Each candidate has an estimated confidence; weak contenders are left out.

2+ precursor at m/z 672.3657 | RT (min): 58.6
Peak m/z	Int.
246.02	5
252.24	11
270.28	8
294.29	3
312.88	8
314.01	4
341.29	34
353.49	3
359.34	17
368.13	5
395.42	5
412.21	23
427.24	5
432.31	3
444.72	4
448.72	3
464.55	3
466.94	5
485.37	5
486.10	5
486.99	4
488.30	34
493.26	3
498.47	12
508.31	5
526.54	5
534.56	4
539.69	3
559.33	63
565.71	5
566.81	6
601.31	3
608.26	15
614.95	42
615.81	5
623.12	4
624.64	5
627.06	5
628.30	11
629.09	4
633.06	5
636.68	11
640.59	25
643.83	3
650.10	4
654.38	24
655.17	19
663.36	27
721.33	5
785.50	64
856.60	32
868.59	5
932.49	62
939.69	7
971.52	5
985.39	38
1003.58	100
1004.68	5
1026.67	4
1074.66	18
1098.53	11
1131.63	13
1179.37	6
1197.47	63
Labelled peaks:
m/z 246.02: y2
m/z 359.34: y3
m/z 488.30: y4
m/z 559.33: y5
m/z 785.50: y7
m/z 932.49: y8
m/z 466.94: y8^2
m/z 1003.58: y9
m/z 1074.66: y10
m/z 1131.63: y11
m/z 614.95: y12^2
m/z 270.28: b3
m/z 412.21: b5
m/z 856.60: b9
m/z 985.39: b10
m/z 1098.53: b11
m/z 1197.47: b12
m/z 252.24: b3-H2O
m/z 341.29: b4 or y3-H2O
m/z 654.38: b7-H2O or y6-H2O
m/z 663.36: parent-H2O^2
m/z 1004.68: y9 M+1
Candidate: DPGAAM(ox)ILAELVK
ID confidence: firm, 99%
Mods: oxidation on M6
Share of listed intensity explained: 73%
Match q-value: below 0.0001
Precursor neutral mass: 1342.717 Da
Order taken from the database: none

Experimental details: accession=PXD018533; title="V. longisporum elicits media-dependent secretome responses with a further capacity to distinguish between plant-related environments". Organism of origin: Verticillium longisporum. The study compares the secreted proteins (exoproteome) of the vascular plant pathogen Verticillium longisporum grown in different media, including non-plant media, pectin-rich simulated xylem medium and xylem sap extracted from Brassica napus. Pre-grown mycelium was shifted into each medium for four days, and supernatant proteins were analysed by gel-based label-free LC-MS/MS. Supernatant proteins precipitated with TCA/acetone, separated by 12% SDS-PAGE, lanes cut into ten slices, in-gel trypsin digestion; C18 PepMap nano-LC with LTQ Velos Pro MS/MS; Proteome Discoverer Sequest/Mascot search, spectral counting. Conditions of this sample: strain: Vl43; material: culture supernatant (exoproteome); medium: simulated xylem medium; time: 4 days in test medium after 4 days pre-culture. Digestion enzyme: trypsin. Instrument and fragmentation method: LTQ Orbitrap Velos, CID. Fragment m/z values are accurate only to about 0.5.